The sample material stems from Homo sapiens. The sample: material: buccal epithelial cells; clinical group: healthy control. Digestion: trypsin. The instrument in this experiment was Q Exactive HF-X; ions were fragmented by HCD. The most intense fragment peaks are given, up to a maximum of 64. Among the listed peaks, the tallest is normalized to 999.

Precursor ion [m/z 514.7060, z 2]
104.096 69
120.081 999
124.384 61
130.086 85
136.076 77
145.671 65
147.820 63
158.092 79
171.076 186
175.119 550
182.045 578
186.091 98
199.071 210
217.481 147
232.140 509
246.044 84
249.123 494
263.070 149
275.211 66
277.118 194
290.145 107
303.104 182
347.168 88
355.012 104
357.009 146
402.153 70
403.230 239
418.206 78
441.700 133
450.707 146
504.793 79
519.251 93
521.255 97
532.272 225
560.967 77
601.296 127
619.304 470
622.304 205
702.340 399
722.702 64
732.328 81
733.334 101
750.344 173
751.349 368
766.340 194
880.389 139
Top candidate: DM(ox)M(ox)SEIDR (secure)
Modifications: oxidation on M2 and oxidation on M3
Elemental formula: C38H65N11O18S2
Calculated monoisotopic mass: 1027.3950 Da
Precursor error: +2.3 ppm
Intensity explained: 31%
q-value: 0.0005
Precursor neutral mass: 1027.397 Da
Annotation: 175.119: y1, 290.145: y2, 403.230: y3, 532.272: y4, 619.304: y5, 766.340: y6, 263.070: b2, 158.092: y1-17, 601.296: y5-18, 702.340: y6-64, 199.071: b2-64